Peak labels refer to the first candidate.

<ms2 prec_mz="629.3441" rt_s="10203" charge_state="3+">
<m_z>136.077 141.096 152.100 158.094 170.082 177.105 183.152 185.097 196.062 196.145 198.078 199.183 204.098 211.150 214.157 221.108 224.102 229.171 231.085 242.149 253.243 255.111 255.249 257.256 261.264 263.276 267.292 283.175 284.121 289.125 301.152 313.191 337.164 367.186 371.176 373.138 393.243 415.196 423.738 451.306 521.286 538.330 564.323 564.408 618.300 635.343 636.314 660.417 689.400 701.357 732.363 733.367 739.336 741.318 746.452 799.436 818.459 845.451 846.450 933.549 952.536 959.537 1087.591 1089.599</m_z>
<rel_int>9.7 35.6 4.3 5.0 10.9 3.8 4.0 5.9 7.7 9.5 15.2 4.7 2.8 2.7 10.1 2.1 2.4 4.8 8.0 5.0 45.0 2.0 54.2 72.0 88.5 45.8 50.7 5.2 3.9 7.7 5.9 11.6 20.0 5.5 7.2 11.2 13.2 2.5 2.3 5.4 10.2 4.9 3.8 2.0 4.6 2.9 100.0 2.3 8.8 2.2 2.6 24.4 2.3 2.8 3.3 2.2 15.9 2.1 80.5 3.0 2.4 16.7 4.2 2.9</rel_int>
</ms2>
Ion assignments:
y2+: 204.098
y3-NH3+: 284.121
y3+: 301.152
b2+: 521.286
b3-H2O+: 618.300
b3+: 636.314
b4+: 733.367
y8+: 799.436
a5+: 818.459
b5+: 846.450
b6+: 959.537
b7+: 1087.591
Plausible peptides:
#1 [+304.2071]-TDDPLLQLLQGSPAN [0.99]
PTMs: a TMTpro tag on the N-terminus; Mass error: -0.7 ppm; Matched intensity: 29%; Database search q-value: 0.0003; From protein: m7GpppX diphosphatase (Dcps, G3HFJ1); Location: 322-336; Precursor neutral mass: 1885.010 Da

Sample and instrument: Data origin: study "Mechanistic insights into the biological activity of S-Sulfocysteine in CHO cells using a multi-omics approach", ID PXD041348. The sample under study is from Cricetulus griseus. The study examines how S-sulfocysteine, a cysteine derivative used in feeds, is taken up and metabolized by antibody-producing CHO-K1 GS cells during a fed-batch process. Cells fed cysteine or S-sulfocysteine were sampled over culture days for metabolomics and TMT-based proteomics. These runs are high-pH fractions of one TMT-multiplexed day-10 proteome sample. Recorded for this sample: run type: fraction series; strain: CHO-K1 GS; material: cells; extract: tryptic peptides, high pH reversed-phase fraction; fraction: fraction 3. The sample was digested using trypsin. Run on timsTOF Pro.